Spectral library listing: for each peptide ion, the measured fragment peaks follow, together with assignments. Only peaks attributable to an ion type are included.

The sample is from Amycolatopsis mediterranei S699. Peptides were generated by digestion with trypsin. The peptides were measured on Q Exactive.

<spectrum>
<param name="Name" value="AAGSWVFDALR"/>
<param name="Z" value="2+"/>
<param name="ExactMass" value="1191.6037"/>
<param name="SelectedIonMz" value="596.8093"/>
<mz_values>86.097 115.086 143.081 159.092 175.118 359.239 621.329 720.398 906.480</mz_values>
<intensity_values>59 23 24 24 17 21 100 87 64</intensity_values>
<assignment>"L/I immonium" "a2" "b2" "W immonium" "y1" "y3" "y5" "y6" "y7"</assignment>
</spectrum>
Estimated confidence: 0.99

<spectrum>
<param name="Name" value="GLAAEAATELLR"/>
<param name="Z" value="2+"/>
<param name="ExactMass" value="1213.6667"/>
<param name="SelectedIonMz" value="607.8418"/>
<mz_values>86.097 115.086 143.081 143.118 171.113 175.119 185.128 201.087 242.150 272.123 285.192 288.202 313.186 401.286 530.325 631.376 702.413 773.454 902.495 1044.563</mz_values>
<intensity_values>61 19 28 100 95 35 6 13 88 14 7 21 16 16 7 28 41 61 34 7</intensity_values>
<assignment>"L/I immonium" "int AA-CO" "int AA" "a2" "b2" "y1" "int LA" "int AE" "b3" "int AAE" "a4" "y2" "b4" "y3" "y4" "y5" "y6" "y7" "y8" "y10"</assignment>
</spectrum>
Estimated confidence: 0.99

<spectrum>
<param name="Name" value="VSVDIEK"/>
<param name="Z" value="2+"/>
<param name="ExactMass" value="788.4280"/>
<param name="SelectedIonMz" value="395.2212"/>
<mz_values>72.081 84.045 84.081 86.097 102.055 129.102 130.086 147.113 159.112 187.107 243.133 258.144 276.155 302.134 389.239 415.217 504.265 603.334 690.366</mz_values>
<intensity_values>100 5 11 28 2 8 3 7 13 11 2 6 7 10 6 2 7 7 12</intensity_values>
<assignment>"V immonium" "E-H2O immonium" "K-NH3 immonium" "L/I immonium" "E immonium" "y1-H2O" "y1-NH3" "y1" "a2" "b2" "int IE" "y2-H2O" "y2" "int SVD" "y3" "int SVDI" "y4" "y5" "y6"</assignment>
</spectrum>
Estimated confidence: 0.99